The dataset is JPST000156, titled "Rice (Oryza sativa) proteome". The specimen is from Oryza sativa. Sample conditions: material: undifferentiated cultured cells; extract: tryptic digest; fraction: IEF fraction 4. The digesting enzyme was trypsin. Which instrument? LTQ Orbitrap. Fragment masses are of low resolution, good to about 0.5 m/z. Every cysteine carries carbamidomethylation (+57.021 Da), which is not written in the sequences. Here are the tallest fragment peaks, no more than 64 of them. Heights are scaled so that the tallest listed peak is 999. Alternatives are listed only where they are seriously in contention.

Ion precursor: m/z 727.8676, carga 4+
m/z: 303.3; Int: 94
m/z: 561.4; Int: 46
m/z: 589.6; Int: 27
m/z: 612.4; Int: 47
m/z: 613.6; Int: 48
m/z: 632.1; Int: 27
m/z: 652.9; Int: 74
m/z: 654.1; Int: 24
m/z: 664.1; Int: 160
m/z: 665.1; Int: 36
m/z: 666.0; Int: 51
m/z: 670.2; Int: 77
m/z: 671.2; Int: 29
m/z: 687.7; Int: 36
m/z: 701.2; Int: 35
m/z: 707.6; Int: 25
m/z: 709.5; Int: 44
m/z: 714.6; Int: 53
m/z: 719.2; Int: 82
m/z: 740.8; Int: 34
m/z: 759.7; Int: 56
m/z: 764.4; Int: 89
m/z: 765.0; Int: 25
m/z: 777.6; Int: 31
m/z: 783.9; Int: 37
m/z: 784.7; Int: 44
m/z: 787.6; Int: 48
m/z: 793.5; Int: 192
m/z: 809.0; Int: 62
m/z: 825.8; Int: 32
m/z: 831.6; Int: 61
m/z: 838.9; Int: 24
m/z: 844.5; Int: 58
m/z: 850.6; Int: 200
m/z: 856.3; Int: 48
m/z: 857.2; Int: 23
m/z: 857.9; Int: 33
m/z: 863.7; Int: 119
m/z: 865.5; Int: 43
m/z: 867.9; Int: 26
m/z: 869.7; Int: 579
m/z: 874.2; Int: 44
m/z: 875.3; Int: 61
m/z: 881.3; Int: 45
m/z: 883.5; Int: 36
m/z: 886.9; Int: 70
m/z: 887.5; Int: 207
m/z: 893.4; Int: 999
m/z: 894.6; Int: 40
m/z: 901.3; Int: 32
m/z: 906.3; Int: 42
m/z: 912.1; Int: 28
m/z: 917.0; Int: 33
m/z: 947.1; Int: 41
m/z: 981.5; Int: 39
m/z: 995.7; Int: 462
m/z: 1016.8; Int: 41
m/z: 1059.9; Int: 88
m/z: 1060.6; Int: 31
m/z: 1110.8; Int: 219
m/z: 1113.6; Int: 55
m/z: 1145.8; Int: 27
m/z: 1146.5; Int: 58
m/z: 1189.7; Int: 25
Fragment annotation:
- b3, 303.3
- y5, 561.4
- y18^3+, 664.1
- y21^3+, 764.4
- y22^3+, 793.5
- y15^2+, 809.0
- y24^3+, 850.6
- y8, 856.3
- y8 isotope, 857.2
- y25-H2O^3+, 863.7
- y16^2+, 865.5
- y25^3+, 869.7
- y26-H2O^3+ or y26-NH3^3+, 887.5
- y26^3+, 893.4
- b10-H2O, 901.3
- y17^2+, 947.1
- y18^2+, 995.7
- y19^2+, 1059.9
- y20^2+, 1110.8
- y22^2+, 1189.7
Call: CAAGGNSATEPYIVAHNIILSHATAVDR
Confidence: 0.99
Also possible: none
Molecular formula: C124H198N38O41S
Share of listed intensity explained: 67%
Cleavages seen: 13 of 27
Precursor neutral mass: 2907.441 Da
Order not fixed by the main ion series: C1-A2, G5-N6, V14-L20, S21-A23, T24-R28